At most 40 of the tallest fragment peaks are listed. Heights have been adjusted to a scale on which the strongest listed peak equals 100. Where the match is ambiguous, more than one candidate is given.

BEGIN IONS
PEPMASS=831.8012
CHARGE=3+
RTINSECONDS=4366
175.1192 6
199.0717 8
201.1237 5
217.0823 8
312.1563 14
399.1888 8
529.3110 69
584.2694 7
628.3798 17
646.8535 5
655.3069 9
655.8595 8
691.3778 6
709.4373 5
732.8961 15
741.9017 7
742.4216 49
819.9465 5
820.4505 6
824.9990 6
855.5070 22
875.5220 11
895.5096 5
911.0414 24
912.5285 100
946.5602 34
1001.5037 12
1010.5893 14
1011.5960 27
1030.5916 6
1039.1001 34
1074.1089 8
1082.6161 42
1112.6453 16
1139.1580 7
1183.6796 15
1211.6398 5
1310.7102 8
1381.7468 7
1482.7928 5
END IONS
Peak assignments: [(175.1192, "y1"), (529.3110, "y5"), (628.3798, "y6"), (742.4216, "y7"), (855.5070, "y8"), (912.5285, "y9"), (1011.5960, "y10"), (1112.6453, "y11"), (1183.6796, "y12"), (824.9990, "y16²⁺"), (875.5220, "y17²⁺"), (911.0414, "y18²⁺"), (946.5602, "y19²⁺"), (1010.5893, "y20²⁺"), (1039.1001, "y21²⁺"), (1082.6161, "y22²⁺"), (1139.1580, "y23²⁺"), (217.0823, "b2"), (1001.5037, "b10"), (1211.6398, "b12"), (1310.7102, "b13"), (655.8595, "b13²⁺"), (1381.7468, "b14"), (691.3778, "b14²⁺"), (1482.7928, "b15"), (741.9017, "b15²⁺"), (819.9465, "b17²⁺"), (895.5096, "y9-NH3"), (1030.5916, "y21-NH3²⁺"), (1074.1089, "y22-NH3²⁺"), (199.0717, "b2-H2O"), (312.1563, "b3-H2O"), (399.1888, "b4-H2O"), (584.2694, "b6-H2O"), (655.3069, "b7-H2O"), (646.8535, "b13-H2O²⁺"), (732.8961, "b15-H2O²⁺"), (201.1237, "internal SL"), (820.4505, "b17²⁺ isotope")]
Leading candidate: ESLSGQAATRPLVATVGLNVPASVR - confident
PTMs: none
Precursor mass error: +4.3 ppm
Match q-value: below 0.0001
Precursor neutral mass: 2492.382 Da

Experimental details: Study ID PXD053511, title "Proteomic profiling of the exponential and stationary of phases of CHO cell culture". The sample analysed here came from Cricetulus griseus. The sample: strain: CHO-K1GS (non-antibody producing); material: cell pellet; medium: CD FortiCHO with 4 mM L-glutamine; treatment: cycloheximide before harvest; dose: 100 µg/ml for 5 min; time: 96 h (exponential phase). Digestion: trypsin. MS instrument: Orbitrap Eclipse | fragmentation: HCD.